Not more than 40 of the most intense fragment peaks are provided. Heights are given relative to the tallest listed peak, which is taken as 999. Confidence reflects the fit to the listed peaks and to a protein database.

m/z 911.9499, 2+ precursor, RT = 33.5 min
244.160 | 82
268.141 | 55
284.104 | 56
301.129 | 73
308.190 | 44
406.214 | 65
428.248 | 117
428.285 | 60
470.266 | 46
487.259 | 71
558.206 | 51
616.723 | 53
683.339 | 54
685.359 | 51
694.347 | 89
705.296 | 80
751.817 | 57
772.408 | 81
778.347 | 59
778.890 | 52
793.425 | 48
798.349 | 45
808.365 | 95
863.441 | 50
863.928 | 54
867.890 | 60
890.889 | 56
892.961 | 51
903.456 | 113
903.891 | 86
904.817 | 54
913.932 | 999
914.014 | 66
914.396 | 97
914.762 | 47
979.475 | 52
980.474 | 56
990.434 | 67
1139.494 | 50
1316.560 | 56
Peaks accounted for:
y4+: 428.248
b2+ +(-18.01)-ER: 268.141
b8+: 903.456
Best match: (-18.01)-ERPPLPAC(+57.02)EYSLPSPK
Estimated confidence: 0.30
Lower-ranked matches: something unlisted 0.70
Precursor neutral mass: 1821.885 Da

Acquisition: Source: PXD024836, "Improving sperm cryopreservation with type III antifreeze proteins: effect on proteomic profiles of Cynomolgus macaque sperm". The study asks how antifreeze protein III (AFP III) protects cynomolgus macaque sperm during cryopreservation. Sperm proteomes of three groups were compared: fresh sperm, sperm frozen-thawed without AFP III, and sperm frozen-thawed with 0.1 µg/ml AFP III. The sample: organism: Macaca fascicularis; material: sperm. Proteins were cut into peptides with trypsin. Run on timsTOF Pro.